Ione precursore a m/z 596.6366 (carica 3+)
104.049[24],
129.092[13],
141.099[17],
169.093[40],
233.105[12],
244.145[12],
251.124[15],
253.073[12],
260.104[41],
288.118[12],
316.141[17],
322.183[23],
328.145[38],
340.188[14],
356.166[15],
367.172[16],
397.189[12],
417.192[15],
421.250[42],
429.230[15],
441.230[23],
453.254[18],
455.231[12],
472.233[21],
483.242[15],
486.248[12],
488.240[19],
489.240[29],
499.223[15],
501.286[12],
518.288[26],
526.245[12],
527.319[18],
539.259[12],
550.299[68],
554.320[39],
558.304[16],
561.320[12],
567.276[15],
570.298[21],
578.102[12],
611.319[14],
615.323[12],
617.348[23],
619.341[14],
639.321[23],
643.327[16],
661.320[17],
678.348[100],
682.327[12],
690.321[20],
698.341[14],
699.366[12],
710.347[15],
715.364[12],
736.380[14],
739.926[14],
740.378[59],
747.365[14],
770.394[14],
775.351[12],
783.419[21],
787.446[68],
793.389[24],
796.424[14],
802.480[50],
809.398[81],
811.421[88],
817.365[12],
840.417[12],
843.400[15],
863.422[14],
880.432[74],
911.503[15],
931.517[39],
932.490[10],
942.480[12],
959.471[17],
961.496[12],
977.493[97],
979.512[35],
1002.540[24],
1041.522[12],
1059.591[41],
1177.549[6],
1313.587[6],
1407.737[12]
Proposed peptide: TPEIIGEAPAMQEVFR (0.99)
Monoisotopic mass: 1786.8924 Da
Explained intensity: 47%
Cleavages seen: 12 of 15
Precursor neutral mass: 1786.888 Da
Order taken from the database: T1-E3, F15-R16
Peak assignments:
mz,ion
104.05,imm(M)
260.10,int(MQ)
322.18,y2
328.15,b3
340.19,int(PEI)
421.25,y3
441.23,b4
489.24,y8++
550.30,y4
554.32,b5
661.32,y5-NH3
678.35,y5
740.38,b7
783.42,a8
793.39,b8-H2O
809.40,y6
811.42,b8
863.42,y7-NH3
880.43,y7
959.47,y8-H2O
961.50,b10-H2O
977.49,y8
979.51,b10
1177.55,y10

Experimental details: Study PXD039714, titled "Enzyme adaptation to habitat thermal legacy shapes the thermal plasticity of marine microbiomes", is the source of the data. Native proteomes of marine sediment microbial communities from sites along a latitudinal temperature gradient were analysed by shotgun proteomics. The study asks whether enzyme thermal adaptation to habitat temperature (mean annual temperature and variability) explains microbiome thermal plasticity. The sample: organism: marine sediment microbial community; material: marine sediment proteome. Peptides were generated by digestion with trypsin. Spectra were acquired on TripleTOF 5600.